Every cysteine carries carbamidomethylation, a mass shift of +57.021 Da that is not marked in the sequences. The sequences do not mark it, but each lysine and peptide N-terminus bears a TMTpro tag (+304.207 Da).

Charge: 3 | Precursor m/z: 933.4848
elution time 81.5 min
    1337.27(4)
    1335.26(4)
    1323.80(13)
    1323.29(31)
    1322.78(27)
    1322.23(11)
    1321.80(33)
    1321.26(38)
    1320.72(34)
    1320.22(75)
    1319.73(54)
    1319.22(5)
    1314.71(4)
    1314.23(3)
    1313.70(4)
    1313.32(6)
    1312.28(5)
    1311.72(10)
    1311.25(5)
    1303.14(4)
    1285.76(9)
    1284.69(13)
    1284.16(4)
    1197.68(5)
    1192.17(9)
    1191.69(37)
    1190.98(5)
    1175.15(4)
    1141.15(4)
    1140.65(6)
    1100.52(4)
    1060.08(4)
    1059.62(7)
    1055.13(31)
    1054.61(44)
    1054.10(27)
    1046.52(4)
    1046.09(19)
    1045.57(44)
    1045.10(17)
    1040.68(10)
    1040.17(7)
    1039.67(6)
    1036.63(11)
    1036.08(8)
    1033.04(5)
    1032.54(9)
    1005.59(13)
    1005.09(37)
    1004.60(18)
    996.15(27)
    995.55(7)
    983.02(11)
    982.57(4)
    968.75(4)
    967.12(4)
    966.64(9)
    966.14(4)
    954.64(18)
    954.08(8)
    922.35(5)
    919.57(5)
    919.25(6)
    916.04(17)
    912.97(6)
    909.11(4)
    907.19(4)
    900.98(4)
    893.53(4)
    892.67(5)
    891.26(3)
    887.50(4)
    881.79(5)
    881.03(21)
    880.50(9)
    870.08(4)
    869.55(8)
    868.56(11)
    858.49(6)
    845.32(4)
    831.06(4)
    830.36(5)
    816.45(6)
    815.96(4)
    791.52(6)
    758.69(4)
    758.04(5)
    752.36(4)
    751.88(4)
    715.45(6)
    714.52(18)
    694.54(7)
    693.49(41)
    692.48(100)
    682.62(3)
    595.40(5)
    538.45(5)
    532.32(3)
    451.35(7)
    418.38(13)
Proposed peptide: ITYGETGGNSPVQEFTVPGSK with a sodium ion in place of a proton (+21.982 Da) (unlocalised)
Conf.: tentative, 40%
Could also be: something else [tentative, 60%]
Observed mass: 2797.433 Da
Identified fragments:
| m/z | ion |
|---|---|
| 451.35 | y1 |
| 538.45 | y2 |
| 595.40 | y3 |
| 692.48 | y4 |
| 791.52 | y5 |
| 892.67 | y6 |
| 1039.67 | y7 |
| 758.04 | y11^2 |
| 858.49 | y13^2 |
| 966.14 | y16^2 |
| 1140.65 | y19^2 |
| 418.38 | b1 |
| 868.56 | b5 |
| 1197.68 | b9 |
| 1284.69 | b10 |
| 880.50 | b14^2 |
| 954.08 | b15^2 |
| 1004.60 | b16^2 |
| 1054.10 | b17^2 |
| 1045.10 | b17-18^2 |
| 693.49 | y4 isotope |
| 869.55 | b5 isotope |
| 1285.76 | b10 isotope |

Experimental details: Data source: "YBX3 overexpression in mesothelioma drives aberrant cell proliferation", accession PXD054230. The sample originates from Homo sapiens. Experimental condition: material: cultured cells; extract: OOPS interface (RNA-bound proteins); mixed conditions: mesothelioma patient-derived cell lines 7T, 8T, 13T and healthy primary control cells. The digesting enzyme was trypsin. MS/MS on Orbitrap Fusion Lumos, fragmentation by CID. Fragment tolerance: 0.5 m/z.